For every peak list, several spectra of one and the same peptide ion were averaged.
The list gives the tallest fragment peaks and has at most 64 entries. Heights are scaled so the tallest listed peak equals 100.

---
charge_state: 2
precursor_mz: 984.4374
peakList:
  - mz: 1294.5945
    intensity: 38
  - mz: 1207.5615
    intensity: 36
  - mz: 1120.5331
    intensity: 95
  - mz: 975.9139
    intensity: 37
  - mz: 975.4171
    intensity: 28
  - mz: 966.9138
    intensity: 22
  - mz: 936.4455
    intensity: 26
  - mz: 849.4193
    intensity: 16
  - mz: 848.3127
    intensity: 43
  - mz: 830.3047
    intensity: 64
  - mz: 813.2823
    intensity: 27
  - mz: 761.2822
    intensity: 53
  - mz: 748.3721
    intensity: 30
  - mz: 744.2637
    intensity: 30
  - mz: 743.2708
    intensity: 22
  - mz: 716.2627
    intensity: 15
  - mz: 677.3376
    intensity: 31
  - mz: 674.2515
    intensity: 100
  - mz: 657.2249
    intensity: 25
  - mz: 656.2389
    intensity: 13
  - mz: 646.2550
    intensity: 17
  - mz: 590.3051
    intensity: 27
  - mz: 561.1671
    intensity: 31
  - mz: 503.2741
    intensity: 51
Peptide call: DDSENLSSPSSTASSPSATK
P(correct): 99%
Mods: none
Elemental formula: C77H126N22O38
Theoretical neutral mass: 1966.8603 Da
Intensity explained: 93%
Fragment ions:
b6+: 674.2515
y12+: 1120.5331
b8-H2O+: 830.3047
b7+: 761.2822
y5+: 503.2741
b8+: 848.3127
y14+: 1294.5945
precursor-NH3++: 975.9139
y13+: 1207.5615
y7+: 677.3376
b5+: 561.1671
b7-NH3+: 744.2637
y8+: 748.3721
precursor-H2O++: 975.4171
y6+: 590.3051
y10+: 936.4455
b6-NH3+: 657.2249
b7-H2O+: 743.2708
a6+: 646.2550
y9+: 849.4193
b6-H2O+: 656.2389

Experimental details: Source species: Zea mays. Fragment ions were generated by CID.